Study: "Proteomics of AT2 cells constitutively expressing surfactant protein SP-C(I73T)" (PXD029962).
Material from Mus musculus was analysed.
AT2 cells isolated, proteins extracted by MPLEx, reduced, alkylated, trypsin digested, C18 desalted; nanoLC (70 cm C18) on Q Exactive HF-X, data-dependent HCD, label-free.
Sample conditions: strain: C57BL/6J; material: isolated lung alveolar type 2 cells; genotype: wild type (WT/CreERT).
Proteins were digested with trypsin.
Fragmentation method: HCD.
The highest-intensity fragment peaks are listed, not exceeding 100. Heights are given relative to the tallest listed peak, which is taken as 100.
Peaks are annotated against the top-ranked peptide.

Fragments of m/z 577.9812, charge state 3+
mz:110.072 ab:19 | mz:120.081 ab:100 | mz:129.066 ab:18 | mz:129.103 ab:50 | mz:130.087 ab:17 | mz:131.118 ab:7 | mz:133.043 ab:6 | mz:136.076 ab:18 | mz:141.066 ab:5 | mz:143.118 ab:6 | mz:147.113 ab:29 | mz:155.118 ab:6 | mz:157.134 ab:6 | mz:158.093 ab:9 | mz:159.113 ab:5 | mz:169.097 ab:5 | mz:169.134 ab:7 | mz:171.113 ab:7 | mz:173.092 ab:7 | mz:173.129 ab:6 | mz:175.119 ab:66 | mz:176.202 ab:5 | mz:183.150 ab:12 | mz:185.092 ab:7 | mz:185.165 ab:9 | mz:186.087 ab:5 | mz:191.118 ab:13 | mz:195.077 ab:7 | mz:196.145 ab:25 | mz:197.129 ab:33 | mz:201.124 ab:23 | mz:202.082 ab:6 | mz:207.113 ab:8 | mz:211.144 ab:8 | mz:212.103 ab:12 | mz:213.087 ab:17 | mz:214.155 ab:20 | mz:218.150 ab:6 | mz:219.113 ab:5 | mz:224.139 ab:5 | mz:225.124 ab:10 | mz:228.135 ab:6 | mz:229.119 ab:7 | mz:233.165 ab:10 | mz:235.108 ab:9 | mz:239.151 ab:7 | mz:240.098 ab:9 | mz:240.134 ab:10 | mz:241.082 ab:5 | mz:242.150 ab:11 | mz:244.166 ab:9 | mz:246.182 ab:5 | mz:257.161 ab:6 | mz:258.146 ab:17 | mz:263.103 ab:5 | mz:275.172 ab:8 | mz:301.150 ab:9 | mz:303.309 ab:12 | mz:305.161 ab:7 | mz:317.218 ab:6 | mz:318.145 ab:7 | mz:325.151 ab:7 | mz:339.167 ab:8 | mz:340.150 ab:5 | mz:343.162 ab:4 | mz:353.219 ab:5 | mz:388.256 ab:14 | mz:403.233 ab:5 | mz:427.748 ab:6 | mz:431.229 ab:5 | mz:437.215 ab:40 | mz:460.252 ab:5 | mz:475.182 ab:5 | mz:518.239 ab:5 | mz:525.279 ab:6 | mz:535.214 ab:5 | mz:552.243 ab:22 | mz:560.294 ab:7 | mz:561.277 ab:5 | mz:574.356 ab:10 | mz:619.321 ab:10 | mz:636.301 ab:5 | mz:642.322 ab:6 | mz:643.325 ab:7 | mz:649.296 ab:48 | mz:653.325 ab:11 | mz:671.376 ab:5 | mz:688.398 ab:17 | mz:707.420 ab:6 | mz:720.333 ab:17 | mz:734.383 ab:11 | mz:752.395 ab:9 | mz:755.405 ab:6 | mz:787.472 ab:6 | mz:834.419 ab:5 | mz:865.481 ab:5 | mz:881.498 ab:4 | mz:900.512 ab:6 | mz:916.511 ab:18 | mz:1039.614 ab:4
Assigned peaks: 175.12 is y1 +R, 437.22 is y3 +FD, 219.11 is y3++, 552.24 is y4 +D, 649.30 is y5 +P, 325.15 is y5++, 720.33 is y6 +A, 158.09 is y1-NH3, 535.21 is y4-NH3, 240.10 is b2-H2O, 241.08 is b2-NH3, 185.09 is b3-NH3++, 525.28 is b4-NH3, 881.50 is b7-H2O, 475.18 is PDFD internal, 120.08 is Imm-F
Best hit: QEKRPLFLAPDFDR, high
Modifications: none
Chemical formula: C79H122N22O22
Theoretical neutral mass: 1730.9104 Da
Bond coverage: 5 of 13
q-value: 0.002
Source protein: Very-long-chain (3R)-3-hydroxyacyl-CoA dehydratase 3 (Hacd3, Q8K2C9)
Protein positions: 96-109
Organism: Mus musculus
Observed mass: 1730.922 Da
Residues whose order the peaks leave open: Q1-L8, F12-D13